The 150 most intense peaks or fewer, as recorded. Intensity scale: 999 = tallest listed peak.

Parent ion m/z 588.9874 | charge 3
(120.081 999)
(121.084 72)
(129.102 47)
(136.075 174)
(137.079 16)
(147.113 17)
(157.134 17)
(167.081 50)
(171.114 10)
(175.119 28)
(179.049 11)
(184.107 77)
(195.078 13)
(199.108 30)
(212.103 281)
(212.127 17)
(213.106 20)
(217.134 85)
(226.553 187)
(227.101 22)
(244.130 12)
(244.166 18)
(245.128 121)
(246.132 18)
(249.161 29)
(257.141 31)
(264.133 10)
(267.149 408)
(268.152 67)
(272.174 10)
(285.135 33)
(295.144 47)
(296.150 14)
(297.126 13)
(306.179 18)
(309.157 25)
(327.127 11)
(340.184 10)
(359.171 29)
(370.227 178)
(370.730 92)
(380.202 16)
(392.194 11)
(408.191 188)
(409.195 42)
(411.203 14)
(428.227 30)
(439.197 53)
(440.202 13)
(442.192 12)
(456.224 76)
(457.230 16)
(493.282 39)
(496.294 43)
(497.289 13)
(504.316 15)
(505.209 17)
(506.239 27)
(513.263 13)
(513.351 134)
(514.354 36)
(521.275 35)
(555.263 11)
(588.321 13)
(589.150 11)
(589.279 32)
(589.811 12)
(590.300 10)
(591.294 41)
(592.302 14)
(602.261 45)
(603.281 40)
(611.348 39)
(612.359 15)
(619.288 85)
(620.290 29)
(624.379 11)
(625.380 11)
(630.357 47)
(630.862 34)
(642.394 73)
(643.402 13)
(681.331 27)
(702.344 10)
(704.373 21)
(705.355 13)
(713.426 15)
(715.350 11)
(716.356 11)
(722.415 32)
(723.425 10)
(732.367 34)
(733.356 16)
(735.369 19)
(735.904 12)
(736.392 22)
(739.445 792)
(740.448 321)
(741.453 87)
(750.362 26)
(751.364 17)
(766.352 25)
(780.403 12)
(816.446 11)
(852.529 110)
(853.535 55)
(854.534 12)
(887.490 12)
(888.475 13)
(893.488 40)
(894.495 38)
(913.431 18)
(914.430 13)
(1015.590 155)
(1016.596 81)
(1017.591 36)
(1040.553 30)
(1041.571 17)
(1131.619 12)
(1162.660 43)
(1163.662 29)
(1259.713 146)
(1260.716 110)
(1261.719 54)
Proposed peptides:
1) FFPNPFYIPELRPK | confident, 99%
Calculated monoisotopic mass: 1763.9399 Da
Mass error: +0.3 ppm
Backbone bonds with an ion: 11 of 13
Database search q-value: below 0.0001
Observed mass: 1763.940 Da
Peak assignments: y1 147.11; y2 244.17; y4 513.35; y5 642.39; y6 739.45; y6++ 370.23; y7 852.53; y8 1015.59; y9 1162.66; y10 1259.71; y10++ 630.36; y12++ 735.90; b2 295.14; b3 392.19; b4 506.24; b6 750.36; b7 913.43; y1-H2O 129.10; y5-H2O 624.38; y6-NH3 722.42; a2 267.15; internal PN-CO 184.11; internal PE-CO 199.11; internal PN 212.10; internal FP-CO 217.13; internal PE 227.10; internal FP 245.13; internal PNP 309.16; internal IPE 340.18; internal FPN 359.17; internal PFY 408.19; internal FPNP 456.22; internal PFYI 521.28; internal PNPFY 619.29; internal PNPFYI 732.37; immonium F 120.08; immonium Y 136.08; immonium F isotope 121.08; immonium Y isotope 137.08; internal PN isotope 213.11; internal FP isotope 246.13; a2 isotope 268.15; b2 isotope 296.15; y6++ isotope 370.73; internal PFY isotope 409.20; internal FPNP isotope 457.23; y4 isotope 514.35; internal PNPFY isotope 620.29; y10++ isotope 630.86; y5 isotope 643.40; y6 isotope 740.45; y6 2nd isotope 741.45; b6 isotope 751.36; y7 isotope 853.54; y7 2nd isotope 854.53; b7 isotope 914.43; y8 isotope 1016.60; y8 2nd isotope 1017.59; y9 isotope 1163.66; y10 isotope 1260.72; y10 2nd isotope 1261.72

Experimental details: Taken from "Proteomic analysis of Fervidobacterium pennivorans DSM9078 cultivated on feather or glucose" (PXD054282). The sample originates from Fervidobacterium pennivorans DSM 9078. enzyme=trypsin. Instrument | Orbitrap Exploris 480.